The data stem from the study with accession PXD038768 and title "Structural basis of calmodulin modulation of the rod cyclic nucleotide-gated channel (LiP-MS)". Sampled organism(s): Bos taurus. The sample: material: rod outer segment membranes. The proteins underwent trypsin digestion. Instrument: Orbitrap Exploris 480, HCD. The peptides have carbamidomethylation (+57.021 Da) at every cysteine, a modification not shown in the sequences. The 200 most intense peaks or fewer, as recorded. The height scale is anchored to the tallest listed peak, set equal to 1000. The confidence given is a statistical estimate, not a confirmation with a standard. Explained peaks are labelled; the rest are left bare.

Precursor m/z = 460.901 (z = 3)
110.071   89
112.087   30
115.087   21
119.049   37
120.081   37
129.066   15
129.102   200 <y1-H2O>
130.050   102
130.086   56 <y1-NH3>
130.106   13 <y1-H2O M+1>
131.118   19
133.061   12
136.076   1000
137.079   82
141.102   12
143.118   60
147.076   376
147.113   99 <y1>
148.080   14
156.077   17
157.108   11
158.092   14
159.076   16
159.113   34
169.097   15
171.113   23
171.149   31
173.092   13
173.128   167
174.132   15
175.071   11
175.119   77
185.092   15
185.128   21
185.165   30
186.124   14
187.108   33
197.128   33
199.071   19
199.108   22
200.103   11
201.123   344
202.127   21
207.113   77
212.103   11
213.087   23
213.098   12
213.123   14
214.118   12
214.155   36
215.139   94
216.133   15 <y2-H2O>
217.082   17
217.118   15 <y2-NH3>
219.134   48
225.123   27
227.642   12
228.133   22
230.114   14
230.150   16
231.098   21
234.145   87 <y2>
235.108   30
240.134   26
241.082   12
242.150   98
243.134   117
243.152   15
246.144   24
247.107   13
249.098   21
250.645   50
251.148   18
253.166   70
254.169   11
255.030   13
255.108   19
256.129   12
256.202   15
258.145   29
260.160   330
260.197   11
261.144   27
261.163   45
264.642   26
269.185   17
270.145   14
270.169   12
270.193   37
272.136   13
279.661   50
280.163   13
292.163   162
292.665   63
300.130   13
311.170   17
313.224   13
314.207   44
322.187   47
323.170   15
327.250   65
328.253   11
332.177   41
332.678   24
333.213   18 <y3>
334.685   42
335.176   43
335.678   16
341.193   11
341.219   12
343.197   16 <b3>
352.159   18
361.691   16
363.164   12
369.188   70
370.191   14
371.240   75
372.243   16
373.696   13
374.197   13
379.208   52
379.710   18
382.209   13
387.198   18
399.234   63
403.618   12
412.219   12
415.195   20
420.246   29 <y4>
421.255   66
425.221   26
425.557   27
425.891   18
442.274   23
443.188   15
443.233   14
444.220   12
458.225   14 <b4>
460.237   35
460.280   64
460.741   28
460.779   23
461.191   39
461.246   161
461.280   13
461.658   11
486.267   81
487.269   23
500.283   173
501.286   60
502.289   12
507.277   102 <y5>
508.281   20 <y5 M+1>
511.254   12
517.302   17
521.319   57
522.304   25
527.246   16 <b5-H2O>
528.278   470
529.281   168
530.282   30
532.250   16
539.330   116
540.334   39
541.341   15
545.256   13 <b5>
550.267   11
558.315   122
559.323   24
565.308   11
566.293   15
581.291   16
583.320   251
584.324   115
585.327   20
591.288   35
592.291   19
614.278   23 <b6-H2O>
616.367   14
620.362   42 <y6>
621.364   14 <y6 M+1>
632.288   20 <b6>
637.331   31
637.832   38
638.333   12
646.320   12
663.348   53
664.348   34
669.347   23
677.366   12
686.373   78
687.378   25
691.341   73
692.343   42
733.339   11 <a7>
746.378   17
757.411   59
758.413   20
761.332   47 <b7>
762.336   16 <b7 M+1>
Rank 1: KVDDSSELSSVSK (90%)
Modified residues: none
Monoisotopic mass: 1379.6780 Da
Cleavages seen: 10 of 12
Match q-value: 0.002
Organism: Bos taurus
Precursor neutral mass: 1379.681 Da
Residues whose order the peaks leave open: K1-D3